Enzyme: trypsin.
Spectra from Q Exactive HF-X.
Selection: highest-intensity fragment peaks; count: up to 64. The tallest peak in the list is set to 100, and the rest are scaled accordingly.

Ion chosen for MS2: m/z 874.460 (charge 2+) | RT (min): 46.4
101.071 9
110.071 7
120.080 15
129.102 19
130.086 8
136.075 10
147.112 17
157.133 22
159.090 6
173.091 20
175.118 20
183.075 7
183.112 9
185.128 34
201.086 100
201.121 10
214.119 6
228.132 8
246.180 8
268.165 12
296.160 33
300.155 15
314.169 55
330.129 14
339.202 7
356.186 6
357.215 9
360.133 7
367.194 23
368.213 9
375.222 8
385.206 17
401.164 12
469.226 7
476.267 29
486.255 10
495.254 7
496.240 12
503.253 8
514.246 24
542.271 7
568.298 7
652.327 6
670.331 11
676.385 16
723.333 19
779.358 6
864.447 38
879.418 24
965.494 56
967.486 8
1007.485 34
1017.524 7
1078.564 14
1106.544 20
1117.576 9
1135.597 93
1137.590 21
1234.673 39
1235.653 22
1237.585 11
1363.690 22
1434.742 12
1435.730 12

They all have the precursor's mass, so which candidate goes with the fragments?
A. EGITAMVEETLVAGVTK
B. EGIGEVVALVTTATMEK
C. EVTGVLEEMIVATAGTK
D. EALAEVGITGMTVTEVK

Choose D, EALAEVGITGMTVTEVK.

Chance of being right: 0.99
What each peak is: 129.102 = y(1)-H2O; 130.086 = y(1)-NH3; 147.112 = y(1); 157.133 = internal AL-CO; 173.091 = a(2); 183.075 = b(2)-H2O; 183.112 = internal TV-H2O; 185.128 = internal AL; 201.086 = b(2); 201.121 = internal TV; 246.180 = y(2); 296.160 = b(3)-H2O; 300.155 = internal AEV; 314.169 = b(3); 357.215 = y(3)-H2O; 367.194 = b(4)-H2O; 375.222 = y(3); 385.206 = b(4); 476.267 = y(4); 486.255 = a(5); 496.240 = b(5)-H2O; 514.246 = b(5); 568.298 = y(11)++; 652.327 = b(7)-H2O; 670.331 = b(7); 676.385 = y(6); 864.447 = y(8); 965.494 = y(9); 1078.564 = y(10); 1117.576 = y(11)-H2O; 1135.597 = y(11); 1234.673 = y(12); 1363.690 = y(13); 1434.742 = y(14)